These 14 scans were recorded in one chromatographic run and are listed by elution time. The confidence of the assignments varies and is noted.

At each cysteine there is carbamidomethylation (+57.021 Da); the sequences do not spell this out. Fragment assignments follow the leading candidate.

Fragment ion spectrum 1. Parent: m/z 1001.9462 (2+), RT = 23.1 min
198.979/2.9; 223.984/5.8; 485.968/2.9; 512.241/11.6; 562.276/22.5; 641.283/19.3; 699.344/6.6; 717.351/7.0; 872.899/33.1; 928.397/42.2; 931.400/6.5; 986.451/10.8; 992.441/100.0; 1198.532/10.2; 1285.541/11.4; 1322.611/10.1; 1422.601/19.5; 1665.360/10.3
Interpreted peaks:
* 512.24 = y4
* 641.28 = y5 +E
* 986.45 = y8 +HAH
* 1198.53 = y10 +PD
* 1285.54 = y11 +S
* 1422.60 = y12 +H
* 872.90 = y15++ +GKH
* 717.35 = b7
* 928.40 = b17++
* 562.28 = b6-H2O
* 699.34 = b7-H2O
* 992.44 = prec-H2O++
ID: AADGKHHSPDHAHEYSDK with an M+1 precursor
Assignment confidence: 90%
Formula: C84H120N28O30
Residues whose order the peaks leave open: A1-D3, G4-H6, P9-D10, H11-H13, Y15-D17

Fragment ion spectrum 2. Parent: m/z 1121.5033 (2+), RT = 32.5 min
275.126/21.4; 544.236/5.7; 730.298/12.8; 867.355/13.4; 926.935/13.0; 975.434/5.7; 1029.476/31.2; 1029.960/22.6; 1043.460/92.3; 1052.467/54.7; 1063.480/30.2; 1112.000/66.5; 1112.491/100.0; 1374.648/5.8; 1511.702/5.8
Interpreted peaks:
* 544.24 = y5
* 730.30 = y7 +GE
* 867.36 = y8 +H
* 926.94 = y16++
* 1063.48 = y19++ +ASD
* 1374.65 = b12
* 1511.70 = b13 +H
* 1043.46 = b19++
* 275.13 = y2-H2O
* 975.43 = y17-H2O++
* 1112.00 = prec-H2O++
* 1112.49 = prec-NH3++
ID: DASDEEIAHRHIHGEGGHHH with an M+1 precursor
Assignment confidence: 90%
Formula: C92H133N35O32
Residues whose order the peaks leave open: A2-D4, E5-I12, G14-E15, G16-H19

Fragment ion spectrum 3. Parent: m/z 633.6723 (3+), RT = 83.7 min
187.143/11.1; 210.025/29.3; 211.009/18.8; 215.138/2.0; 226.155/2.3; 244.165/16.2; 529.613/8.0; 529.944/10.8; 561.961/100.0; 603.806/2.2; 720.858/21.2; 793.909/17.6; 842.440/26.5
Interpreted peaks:
* 244.17 = y2 +PK
* 793.91 = y14++
* 529.61 = y14+++
* 842.44 = y15++ +P
* 561.96 = y15+++
* 215.14 = b2 +LT
* 226.16 = y2-H2O
* 187.14 = a2
* 529.94 = y14+++ isotope
ID: LTPPKDTAEVPRDYAPK with an M+1 precursor
Assignment confidence: 60%
Lower-ranked matches: something else, probability 40%

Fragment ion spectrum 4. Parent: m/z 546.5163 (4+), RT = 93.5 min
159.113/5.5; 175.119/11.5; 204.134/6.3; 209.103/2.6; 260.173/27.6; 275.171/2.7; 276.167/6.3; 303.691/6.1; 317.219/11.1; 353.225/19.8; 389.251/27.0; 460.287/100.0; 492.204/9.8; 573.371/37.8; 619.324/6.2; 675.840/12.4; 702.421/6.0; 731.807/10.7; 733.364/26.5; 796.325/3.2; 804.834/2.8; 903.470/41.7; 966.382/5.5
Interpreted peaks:
* 175.12 = y1 +R
* 276.17 = y2 +T
* 389.25 = y3 +L
* 460.29 = y4 +A
* 573.37 = y5 +I
* 702.42 = y6 +E
* 492.20 = b9++
* 804.83 = b15++
* 966.38 = b9-NH3
* 731.81 = b14-NH3++
* 796.33 = b15-NH3++
ID: QGKEDCHGAPLGNDEIALTR with an M+2 precursor
Assignment confidence: 90%
Formula: C89H145N29O33S
Residues whose order the peaks leave open: Q1-A9, P10-D14

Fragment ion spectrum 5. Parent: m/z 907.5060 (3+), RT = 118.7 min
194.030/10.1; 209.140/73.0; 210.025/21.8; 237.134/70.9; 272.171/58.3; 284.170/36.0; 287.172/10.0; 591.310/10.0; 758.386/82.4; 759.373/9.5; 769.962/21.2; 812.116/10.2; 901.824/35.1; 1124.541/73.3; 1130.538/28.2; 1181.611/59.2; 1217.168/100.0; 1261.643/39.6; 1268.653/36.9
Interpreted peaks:
* 284.17 = y2 +HK
* 1181.61 = y10
* 591.31 = y10++
* 1268.65 = y11 +S
* 1217.17 = y21++
* 287.17 = b3 +TGK
* 769.96 = b14++
ID: TGKPVNIKKPQFLSPSQMQNIVHK with an M+1 precursor
Assignment confidence: 60%
Lower-ranked matches: something else, probability 40%

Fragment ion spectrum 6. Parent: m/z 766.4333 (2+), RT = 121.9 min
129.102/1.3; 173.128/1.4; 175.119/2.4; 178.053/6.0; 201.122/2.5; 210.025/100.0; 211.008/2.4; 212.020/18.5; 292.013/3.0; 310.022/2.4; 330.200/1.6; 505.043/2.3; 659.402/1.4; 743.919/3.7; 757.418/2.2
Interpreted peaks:
* 175.12 = y1 +R
* 659.40 = y5
* 201.12 = b2 +TV
* 173.13 = a2
* 757.42 = prec-NH3++
ID: TVVSSGLIDRVTQR with an M+1 precursor
Assignment confidence: 60%
Lower-ranked matches: something else, probability 40%

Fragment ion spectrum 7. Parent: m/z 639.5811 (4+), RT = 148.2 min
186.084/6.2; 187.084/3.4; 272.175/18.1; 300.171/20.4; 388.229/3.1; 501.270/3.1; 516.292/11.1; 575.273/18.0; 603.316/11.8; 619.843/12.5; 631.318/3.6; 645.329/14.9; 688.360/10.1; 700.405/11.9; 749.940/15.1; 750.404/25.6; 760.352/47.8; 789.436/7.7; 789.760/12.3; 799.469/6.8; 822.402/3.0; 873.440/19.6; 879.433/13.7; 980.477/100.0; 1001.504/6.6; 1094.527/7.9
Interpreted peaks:
* 388.23 = y3 +VNR
* 516.29 = y4 +Q
* 645.33 = y5 +E
* 760.35 = y6 +D
* 873.44 = y7 +L
* 1001.50 = y8 +Q
* 501.27 = b5
* 619.84 = b12++
ID: TAAKEPVKNADLWQQLDEQVNR with an M+2 precursor
Assignment confidence: 85%
Lower-ranked matches: something else, probability 15%
Formula: C110H177N33O37
Residues whose order the peaks leave open: T1-E5, P6-L12, W13-Q14, V20-R22

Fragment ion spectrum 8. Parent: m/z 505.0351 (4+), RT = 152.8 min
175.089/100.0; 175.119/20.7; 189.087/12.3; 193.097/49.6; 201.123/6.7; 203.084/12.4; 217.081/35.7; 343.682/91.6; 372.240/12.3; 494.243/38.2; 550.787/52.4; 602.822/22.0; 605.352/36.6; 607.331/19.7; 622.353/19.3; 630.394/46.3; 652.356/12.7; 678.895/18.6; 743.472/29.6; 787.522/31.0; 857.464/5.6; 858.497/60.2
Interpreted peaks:
* 630.39 = y6
* 743.47 = y7 +L
* 372.24 = y7++
* 858.50 = y8 +D
* 622.35 = y13++
* 678.90 = y14++ +L
* 605.35 = y18+++
* 203.08 = b2 +AM
* 175.09 = a2
* 189.09 = internal-SE-CO
* 217.08 = internal-SE
ID: AMSELKLGAASVDLGKLANK with an M+1 precursor
Assignment confidence: 90%
Formula: C87H154N24O28S
Residues whose order the peaks leave open: A1-M2, S3-K6, G8-V12, G15-K20

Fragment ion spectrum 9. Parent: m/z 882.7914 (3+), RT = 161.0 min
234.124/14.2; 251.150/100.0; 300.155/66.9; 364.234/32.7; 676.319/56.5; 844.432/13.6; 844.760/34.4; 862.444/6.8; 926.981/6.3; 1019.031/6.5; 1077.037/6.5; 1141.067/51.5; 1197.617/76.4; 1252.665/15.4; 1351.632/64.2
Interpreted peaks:
* 862.44 = y16++
* 926.98 = y17++ +E
* 1019.03 = y19++ +AI
* 1141.07 = y21++ +ED
* 1197.62 = y22++ +I
* 844.43 = y23+++ +H
* 251.15 = b2 +IH
* 364.23 = b3 +I
* 300.16 = internal-DAI
* 844.76 = y23+++ isotope
ID: IHIEDAIEAPAVGVDTPEDLERVR with an M+2 precursor
Assignment confidence: 60%
Lower-ranked matches: something else, probability 40%

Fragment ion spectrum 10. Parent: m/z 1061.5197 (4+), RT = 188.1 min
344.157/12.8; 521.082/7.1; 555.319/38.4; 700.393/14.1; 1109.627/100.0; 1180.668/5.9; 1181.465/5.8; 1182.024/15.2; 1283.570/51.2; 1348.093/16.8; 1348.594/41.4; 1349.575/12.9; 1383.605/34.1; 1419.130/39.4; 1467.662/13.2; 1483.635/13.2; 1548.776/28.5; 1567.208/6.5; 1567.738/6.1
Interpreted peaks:
* 700.39 = y7
* 1109.63 = y11
* 555.32 = y11++
* 1180.67 = y12 +A
* 1467.66 = b25++
* 1567.21 = b27++ +QA
* 344.16 = internal-QGTG
ID: ALAQFMIN(+0.98)LHTGEHGYEEHYTPYMVQAPALQGTGQLPK with an M+1 precursor
Assignment confidence: 25%
Lower-ranked matches: ALAQFMINLHTGEHGYEEHYTPYMVQAPALQGTGQLPK with an M+2 precursor, probability 25%; ALAQ(+0.98)FMINLHTGEHGYEEHYTPYMVQAPALQGTGQLPK with an M+1 precursor, probability 5%; something else, probability 45%
Either deamidation, or the instrument picked a heavier isotope.

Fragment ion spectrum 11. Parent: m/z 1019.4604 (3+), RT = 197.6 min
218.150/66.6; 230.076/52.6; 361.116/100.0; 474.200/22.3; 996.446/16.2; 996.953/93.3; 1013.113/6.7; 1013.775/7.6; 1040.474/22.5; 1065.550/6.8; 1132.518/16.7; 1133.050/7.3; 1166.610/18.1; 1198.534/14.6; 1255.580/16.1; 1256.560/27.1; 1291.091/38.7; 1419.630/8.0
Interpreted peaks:
* 218.15 = y2 +AK
* 1065.55 = y10
* 1166.61 = y11 +T
* 1132.52 = y21++
* 1255.58 = y23++ +DM
* 1291.09 = y24++ +A
* 230.08 = b2 +ND
* 361.12 = b3 +M
* 474.20 = b4 +L
* 1013.11 = prec-NH3+++
ID: NDMLADMGKYGFDACAQTSAKDFLADAK with an M+2 precursor
Assignment confidence: 90%
Formula: C130H200N34O45S3
Residues whose order the peaks leave open: N1-D2, D6-M7, G8-Q17, S19-D26, A27-K28

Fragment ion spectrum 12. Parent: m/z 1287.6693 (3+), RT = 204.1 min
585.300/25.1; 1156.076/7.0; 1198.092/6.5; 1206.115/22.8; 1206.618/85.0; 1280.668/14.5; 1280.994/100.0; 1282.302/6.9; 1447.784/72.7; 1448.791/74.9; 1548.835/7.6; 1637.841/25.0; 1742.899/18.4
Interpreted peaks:
* 1447.78 = y13
* 1548.84 = y14 +T
* 1742.90 = y16 +GH
* 585.30 = b5
* 1206.12 = b23++
* 1280.67 = prec-H2O+++
* 1280.99 = prec-NH3+++
* 1206.62 = b23++ isotope
* 1448.79 = y13 isotope
ID: LKNNDGSSDEIKVDGVFIAIGHTPNTSLFEGQLTLK with an M+3 precursor
Assignment confidence: 60%
Lower-ranked matches: something else, probability 40%

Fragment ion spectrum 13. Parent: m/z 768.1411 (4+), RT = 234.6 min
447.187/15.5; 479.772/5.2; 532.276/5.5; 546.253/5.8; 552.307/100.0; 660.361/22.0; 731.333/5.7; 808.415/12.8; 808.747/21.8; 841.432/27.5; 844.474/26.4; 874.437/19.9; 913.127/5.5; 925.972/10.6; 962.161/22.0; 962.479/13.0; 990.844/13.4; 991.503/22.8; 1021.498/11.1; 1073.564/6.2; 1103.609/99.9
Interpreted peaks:
* 532.28 = y4
* 660.36 = y5 +K
* 844.47 = y7 +AI
* 479.77 = y8++ +N
* 1073.56 = y9 +D
* 925.97 = y16++
* 808.42 = y21+++
* 841.43 = y22+++ +V
* 990.84 = y26+++
* 447.19 = b4
* 546.25 = b5 +V
* 808.75 = y21+++ isotope
ID: PSFDVVSELDKHEVQNAVDNAIKELDR with an M+2 precursor
Assignment confidence: 50%
Lower-ranked matches: PSFDVVSELDKHEVQNAVDNAIKDLER with an M+2 precursor, probability 40%
The evidence is split between these peptides.

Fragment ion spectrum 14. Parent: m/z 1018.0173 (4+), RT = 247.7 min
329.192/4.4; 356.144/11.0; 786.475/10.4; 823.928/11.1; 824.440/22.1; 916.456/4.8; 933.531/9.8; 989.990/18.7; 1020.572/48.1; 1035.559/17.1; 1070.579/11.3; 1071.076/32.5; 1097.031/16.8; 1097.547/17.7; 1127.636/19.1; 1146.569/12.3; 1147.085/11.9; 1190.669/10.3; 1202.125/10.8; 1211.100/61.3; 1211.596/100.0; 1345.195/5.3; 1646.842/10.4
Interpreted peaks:
* 786.48 = y7
* 933.53 = y8 +F
* 1020.57 = y9 +S
* 1190.67 = y11 +GL
* 1646.84 = y15
* 823.93 = y15++
* 1097.03 = b20++
* 1146.57 = b21++ +V
* 1211.10 = b22++ +E
* 356.14 = internal-EPE
* 1211.60 = b22++ isotope
ID: ELQAMLGHSVQLHSIGEFSQVEPEETGLSFVENAILK with an M+2 precursor
Assignment confidence: 60%
Lower-ranked matches: something else, probability 40%

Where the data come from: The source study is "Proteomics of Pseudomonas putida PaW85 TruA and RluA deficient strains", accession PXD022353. Organism(s): Pseudomonas putida KT2440. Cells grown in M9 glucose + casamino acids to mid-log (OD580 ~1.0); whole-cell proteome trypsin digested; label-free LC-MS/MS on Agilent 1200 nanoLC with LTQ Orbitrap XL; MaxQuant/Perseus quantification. Conditions of this sample: strain: PaW85 (KT2440 isogenic); material: whole cells; genotype: rluA deletion; medium: M9 glucose + casamino acids; time: mid-log phase. Proteins were subjected to digestion with trypsin. Instrument: LTQ Orbitrap XL.